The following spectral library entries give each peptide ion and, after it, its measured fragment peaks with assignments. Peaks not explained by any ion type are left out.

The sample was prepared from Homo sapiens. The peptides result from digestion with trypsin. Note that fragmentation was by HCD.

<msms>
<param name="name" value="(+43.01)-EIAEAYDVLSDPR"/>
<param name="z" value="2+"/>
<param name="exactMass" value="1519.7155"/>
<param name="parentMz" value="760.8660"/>
<mz>136.075 145.061 157.133 173.056 173.092 175.119 185.128 201.087 254.161 255.145 258.144 272.172 286.140 314.171 357.177 385.207 474.231 479.178 486.219 557.256 587.314 686.382 720.318 801.409 934.411 964.472 1035.511 1164.554 1235.585</mz>
<height>0.026 0.040 0.013 0.216 0.024 0.101 0.012 0.057 0.021 0.045 0.037 1.000 0.287 0.063 0.204 0.013 0.022 0.021 0.138 0.077 0.029 0.058 0.016 0.067 0.013 0.100 0.076 0.055 0.052</height>
<ion>"imm(Y)" "a1" "IA-CO internal" "b1" "AE-CO internal" "y1" "IA internal" "AE internal" "y2-H2O" "y2-NH3" "a2" "y2" "b2" "IAE internal" "b3" "IAEA internal" "y4" "EAYD internal" "b4" "b5" "y5" "y6" "b6" "y7" "b8" "y8" "y9" "y10" "y11"</ion>
</msms>
Certainty: 99%